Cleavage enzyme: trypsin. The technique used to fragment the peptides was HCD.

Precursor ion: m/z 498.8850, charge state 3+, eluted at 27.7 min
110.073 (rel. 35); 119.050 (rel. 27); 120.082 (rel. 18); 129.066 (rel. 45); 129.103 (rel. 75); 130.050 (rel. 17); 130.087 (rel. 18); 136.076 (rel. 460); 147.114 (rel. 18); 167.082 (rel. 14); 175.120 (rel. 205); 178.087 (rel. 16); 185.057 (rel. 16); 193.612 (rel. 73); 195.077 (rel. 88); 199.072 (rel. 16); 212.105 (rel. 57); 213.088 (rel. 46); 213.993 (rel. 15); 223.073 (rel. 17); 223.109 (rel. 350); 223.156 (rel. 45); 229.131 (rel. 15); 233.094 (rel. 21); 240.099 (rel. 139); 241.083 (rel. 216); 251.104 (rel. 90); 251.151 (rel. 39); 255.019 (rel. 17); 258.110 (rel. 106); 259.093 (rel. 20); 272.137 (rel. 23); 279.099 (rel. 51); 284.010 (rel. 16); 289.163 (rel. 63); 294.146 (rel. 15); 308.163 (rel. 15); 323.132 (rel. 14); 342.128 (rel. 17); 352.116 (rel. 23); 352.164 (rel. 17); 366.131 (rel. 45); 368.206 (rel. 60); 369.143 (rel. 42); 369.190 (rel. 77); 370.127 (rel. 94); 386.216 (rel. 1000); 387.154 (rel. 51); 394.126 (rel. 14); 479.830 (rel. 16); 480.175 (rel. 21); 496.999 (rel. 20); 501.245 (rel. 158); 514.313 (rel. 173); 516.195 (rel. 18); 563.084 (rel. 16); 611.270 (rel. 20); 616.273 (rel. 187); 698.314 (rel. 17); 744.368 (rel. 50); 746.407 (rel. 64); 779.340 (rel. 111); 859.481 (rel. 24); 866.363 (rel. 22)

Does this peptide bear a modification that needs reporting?
No modification to report.

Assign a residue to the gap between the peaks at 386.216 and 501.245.
A difference of 115.029 is observed; it matches aspartate (D), residue mass 115.027.

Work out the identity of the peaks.
y1 +R 175.120
y2 +N 289.163
y3 +P 386.216
y3 2+ 193.612
y4 +D 501.245
y5 +D 616.273
y6 +Y 779.340
y7 +S 866.363
b2 +EE 259.093
b4 +EQ 516.195
y2-NH3 272.137
y3-H2O 368.206
y3-NH3 369.190
b2-H2O 241.083
b3-H2O 370.127
b5-H2O 611.270
int PN 212.105
int DP 213.088
int SY-CO 223.109
int SY-H2O 233.094
int EQ-H2O 240.099
int SY 251.104
int EQ 258.110
int YD 279.099
int SYD 366.131
int EEQ-H2O 369.143
int EEQ 387.154
int YDD 394.126
Imm-Y 136.076

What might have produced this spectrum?
1. EEEQLSYDDPNR (0.98)

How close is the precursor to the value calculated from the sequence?
The calculated m/z equals 498.8830; accordingly, the error equals +4.1 ppm.

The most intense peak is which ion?
The ion y3 gives the peak at m/z 386.216; it corresponds to the last 3 residues (PNR), charge 1+.